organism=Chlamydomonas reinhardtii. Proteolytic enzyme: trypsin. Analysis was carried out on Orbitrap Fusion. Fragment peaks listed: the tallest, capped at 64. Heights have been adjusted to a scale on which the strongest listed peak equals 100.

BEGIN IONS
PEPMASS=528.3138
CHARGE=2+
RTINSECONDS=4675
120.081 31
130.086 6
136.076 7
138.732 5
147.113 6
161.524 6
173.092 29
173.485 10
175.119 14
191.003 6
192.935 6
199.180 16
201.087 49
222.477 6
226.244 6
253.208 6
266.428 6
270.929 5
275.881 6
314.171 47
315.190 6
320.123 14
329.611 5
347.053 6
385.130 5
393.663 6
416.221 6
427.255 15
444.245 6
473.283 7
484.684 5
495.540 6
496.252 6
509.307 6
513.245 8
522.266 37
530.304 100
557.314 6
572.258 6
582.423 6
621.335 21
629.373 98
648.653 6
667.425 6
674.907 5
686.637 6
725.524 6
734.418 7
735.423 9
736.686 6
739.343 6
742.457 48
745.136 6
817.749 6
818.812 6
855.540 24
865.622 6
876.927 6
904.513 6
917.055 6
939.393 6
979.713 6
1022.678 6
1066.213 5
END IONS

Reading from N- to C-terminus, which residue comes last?
Arginine, i.e. R.

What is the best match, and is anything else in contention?
AELLVGALNR
Assignment confidence: high, 99%

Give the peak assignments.
ion	m/z
y1	175.119
y4	473.283
y5	530.304
y6	629.373
y6++	315.190
y7	742.457
y8	855.540
b2	201.087
b3	314.171
b4	427.255
a2	173.092

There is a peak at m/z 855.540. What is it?
The m/z 855.540 peak is y8, meaning the last 8 residues (LLVGALNR), charge 1+.

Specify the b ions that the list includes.
b2, b3 and b4.

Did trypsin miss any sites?
No.